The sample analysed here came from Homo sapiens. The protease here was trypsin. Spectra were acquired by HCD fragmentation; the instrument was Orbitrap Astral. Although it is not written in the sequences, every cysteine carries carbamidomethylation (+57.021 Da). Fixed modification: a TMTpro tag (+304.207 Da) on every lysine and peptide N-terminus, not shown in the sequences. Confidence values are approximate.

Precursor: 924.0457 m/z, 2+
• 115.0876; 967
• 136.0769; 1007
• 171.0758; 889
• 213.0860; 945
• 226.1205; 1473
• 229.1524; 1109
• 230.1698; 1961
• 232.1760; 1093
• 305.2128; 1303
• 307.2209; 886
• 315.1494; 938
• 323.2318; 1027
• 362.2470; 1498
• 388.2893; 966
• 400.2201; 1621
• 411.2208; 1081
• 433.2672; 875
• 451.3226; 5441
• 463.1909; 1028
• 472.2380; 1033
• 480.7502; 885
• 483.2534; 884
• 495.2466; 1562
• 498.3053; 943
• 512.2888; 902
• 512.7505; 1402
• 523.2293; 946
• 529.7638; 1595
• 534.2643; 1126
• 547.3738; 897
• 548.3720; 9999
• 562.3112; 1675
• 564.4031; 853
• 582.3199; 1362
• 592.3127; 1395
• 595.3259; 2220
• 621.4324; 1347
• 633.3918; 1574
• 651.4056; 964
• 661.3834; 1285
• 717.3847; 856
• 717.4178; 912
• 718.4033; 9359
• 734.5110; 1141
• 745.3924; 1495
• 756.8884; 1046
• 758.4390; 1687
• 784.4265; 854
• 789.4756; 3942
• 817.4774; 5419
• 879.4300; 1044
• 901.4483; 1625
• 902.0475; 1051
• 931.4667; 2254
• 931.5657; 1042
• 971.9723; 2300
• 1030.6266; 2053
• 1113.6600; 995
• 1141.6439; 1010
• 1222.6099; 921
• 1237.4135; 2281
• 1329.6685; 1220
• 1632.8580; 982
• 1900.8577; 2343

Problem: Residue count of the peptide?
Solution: Residue count: 13.

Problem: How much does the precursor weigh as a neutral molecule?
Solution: The value is 1846.077 Da, the product of (m/z − 1.00728) and 2.

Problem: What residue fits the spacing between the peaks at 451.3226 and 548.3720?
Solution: Gap of 97.0494 observed, consistent with residue mass 97.0528 for proline (P).

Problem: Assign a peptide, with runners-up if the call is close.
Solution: GAEVGVPQVSAPK
Match confidence: 0.99

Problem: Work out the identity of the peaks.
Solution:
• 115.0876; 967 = ?
• 136.0769; 1007 = ?
• 171.0758; 889 = ?
• 213.0860; 945 = ?
• 226.1205; 1473 = ?
• 229.1524; 1109 = ?
• 230.1698; 1961 = ?
• 232.1760; 1093 = ?
• 305.2128; 1303 = cleaved tag
• 307.2209; 886 = ?
• 315.1494; 938 = ?
• 323.2318; 1027 = ?
• 362.2470; 1498 = ?
• 388.2893; 966 = ?
• 400.2201; 1621 = ?
• 411.2208; 1081 = ?
• 433.2672; 875 = b_2
• 451.3226; 5441 = y_1
• 463.1909; 1028 = ?
• 472.2380; 1033 = ?
• 480.7502; 885 = ?
• 483.2534; 884 = PQVSA internal
• 495.2466; 1562 = ?
• 498.3053; 943 = ?
• 512.2888; 902 = ?
• 512.7505; 1402 = ?
• 523.2293; 946 = ?
• 529.7638; 1595 = ?
• 534.2643; 1126 = ?
• 547.3738; 897 = ?
• 548.3720; 9999 = y_2
• 562.3112; 1675 = b_3
• 564.4031; 853 = ?
• 582.3199; 1362 = ?
• 592.3127; 1395 = ?
• 595.3259; 2220 = ?
• 621.4324; 1347 = ?
• 633.3918; 1574 = a_4
• 651.4056; 964 = ?
• 661.3834; 1285 = b_4
• 717.3847; 856 = ?
• 717.4178; 912 = ?
• 718.4033; 9359 = b_5
• 734.5110; 1141 = ?
• 745.3924; 1495 = ?
• 756.8884; 1046 = ?
• 758.4390; 1687 = ?
• 784.4265; 854 = ?
• 789.4756; 3942 = a_6
• 817.4774; 5419 = b_6
• 879.4300; 1044 = ?
• 901.4483; 1625 = ?
• 902.0475; 1051 = ?
• 931.4667; 2254 = ?
• 931.5657; 1042 = ?
• 971.9723; 2300 = ?
• 1030.6266; 2053 = y_7
• 1113.6600; 995 = a_9
• 1141.6439; 1010 = b_9
• 1222.6099; 921 = ?
• 1237.4135; 2281 = ?
• 1329.6685; 1220 = ?
• 1632.8580; 982 = ?
• 1900.8577; 2343 = ?

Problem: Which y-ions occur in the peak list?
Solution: y1, y2 and y7.

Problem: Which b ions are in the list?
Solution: b2, b3, b4, b5, b6 and b9.

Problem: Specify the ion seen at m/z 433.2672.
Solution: The peak at m/z 433.2672 comes from b_2, that is, the first 2 residues (GA), charge 1+.

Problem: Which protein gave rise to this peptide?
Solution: Periaxin (PRX, Q9BXM0), residues 243 to 255.